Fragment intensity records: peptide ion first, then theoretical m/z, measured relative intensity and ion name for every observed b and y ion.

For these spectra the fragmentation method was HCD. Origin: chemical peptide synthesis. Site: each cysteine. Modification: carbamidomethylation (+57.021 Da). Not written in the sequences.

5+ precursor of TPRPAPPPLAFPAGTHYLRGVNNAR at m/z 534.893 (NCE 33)
175.119|500 y1
262.153|600 b5++
310.679|2200 b6++
355.209|200 b3
359.206|700 b7++
400.551|200 y10+++
407.732|300 b8++
450.262|200 y8++
476.920|200 y13+++
509.271|2400 y14+++
523.299|10000 b5
531.794|300 y9++
558.294|400 y15+++
600.323|400 y10++
620.352|600 b6
630.332|300 y6
650.847|300 y11++
652.018|200 y18+++
679.358|1500 y12++
684.369|900 y19+++
714.876|1500 y13++
717.404|200 b7
763.403|7598 y14++
836.937|1700 y15++
872.456|3000 y16++
928.998|900 y17++
977.524|300 y18++

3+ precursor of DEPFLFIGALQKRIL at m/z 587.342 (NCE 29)
245.077|2643 b2
342.130|189 b3
401.287|189 y3
449.795|566 y8++
529.382|378 y4
579.872|3399 y10++
636.414|5475 y11++
657.441|378 y5
709.948|3585 y12++
758.474|10000 y13++
770.525|189 y6
898.583|944 y8
1011.667|378 y9
1158.736|189 y10

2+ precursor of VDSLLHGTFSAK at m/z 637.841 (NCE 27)
147.113|1801 y1
215.103|1500 b2
218.150|1000 y2
302.135|3000 b3
305.182|800 y3
374.193|1600 y7++
415.219|2000 b4
430.735|1500 y8++
452.250|700 y4
487.277|1200 y9++
528.303|1200 b5
530.793|9902 y10++
553.298|700 y5
588.306|4399 y11++
610.320|6499 y6
665.362|2200 b6
722.383|400 b7
747.378|10000 y7
823.431|400 b8
860.462|4500 y8
970.499|400 b9
973.547|600 y9
1057.531|500 b10
1060.579|1200 y10
1128.568|800 b11
1175.605|400 y11

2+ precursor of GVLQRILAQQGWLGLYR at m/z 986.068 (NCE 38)
157.097|1600 b2
175.119|10000 y1
270.181|2300 b3
338.182|1801 y2
398.240|800 b4
490.306|700 b9++
508.288|2600 y4
554.341|4099 b5
582.846|900 b11++
621.372|1899 y5
667.425|1100 b6
780.509|1400 b7
787.452|900 y13++
807.451|600 y6
851.546|1801 b8
864.473|2700 y7
979.605|1801 b9
992.531|2300 y8
1107.663|1600 b10
1120.590|2100 y9
1164.685|3799 b11
1191.627|6201 y10
1304.711|6401 y11
1350.764|1400 b12
1417.795|4399 y12
1520.870|1500 b14

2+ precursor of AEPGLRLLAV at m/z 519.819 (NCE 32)
118.086|800 y1
189.123|1100 y2
201.087|1400 b2
419.779|10000 y8++
571.393|200 y5
684.477|500 y6
741.498|2000 y7
838.551|6602 y8
850.515|300 b8
921.552|200 b9

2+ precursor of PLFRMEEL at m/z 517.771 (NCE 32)
132.102|4399 y1
211.144|1700 b2
387.702|1000 b6++
452.223|1100 b7++
677.329|900 y5
774.397|2200 b6
824.397|10000 y6
903.439|2600 b7
937.481|5898 y7

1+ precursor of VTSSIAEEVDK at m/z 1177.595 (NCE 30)
147.113|1100 y1
201.123|1801 b2
262.140|2700 y2
288.155|900 b3
361.208|3501 y3
375.187|2900 b4
488.271|2400 b5
490.251|7598 y4
559.309|2200 b6
619.293|7402 y5
688.351|2400 b7
690.330|10000 y6
803.415|1500 y7
817.394|3501 b8
890.447|2000 y8
916.462|1200 b9
977.479|2900 y9
1078.526|1100 y10